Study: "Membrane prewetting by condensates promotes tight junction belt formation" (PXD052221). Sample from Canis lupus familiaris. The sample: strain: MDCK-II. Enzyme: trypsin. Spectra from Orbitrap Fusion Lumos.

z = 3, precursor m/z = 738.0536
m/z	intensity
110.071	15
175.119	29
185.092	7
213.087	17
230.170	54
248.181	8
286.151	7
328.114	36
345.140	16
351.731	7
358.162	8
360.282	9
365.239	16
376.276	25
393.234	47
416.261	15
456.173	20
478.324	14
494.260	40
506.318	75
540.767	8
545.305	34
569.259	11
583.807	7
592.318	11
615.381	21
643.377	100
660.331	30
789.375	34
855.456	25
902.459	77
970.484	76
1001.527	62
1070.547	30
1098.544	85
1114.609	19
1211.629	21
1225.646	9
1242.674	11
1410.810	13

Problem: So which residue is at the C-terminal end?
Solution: R = arginine.

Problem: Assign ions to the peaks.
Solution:
643.38 b3
1098.54 b7
902.46 y7
970.48 b6
506.32 b2
1001.53 y8
230.17 whole tag
393.23 b1
328.11 int PDD
789.38 y6
545.31 y4
660.33 y5
1070.55 a7
175.12 y1
855.46 b5
615.38 a3
1211.63 b8
456.17 int PDDQ
1114.61 y9
213.09 int PD
365.24 a1
416.26 y3
110.07 imm H
478.32 a2
1242.67 y10
569.26 int PDDQL
1225.65 y10-NH3
358.16 int LED
540.77 b7-H2O^2+
185.09 int PD-CO
286.15 y2-NH3

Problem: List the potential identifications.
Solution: (tmt)-YIHPDDQLVLEDELQR
Confidence: 0.99

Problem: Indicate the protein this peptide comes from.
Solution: DNA polymerase delta subunit 2 (A0A8C0RCU8), residues 310 to 325; number of other genes with the same peptide: 3.

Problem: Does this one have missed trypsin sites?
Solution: Zero missed sites.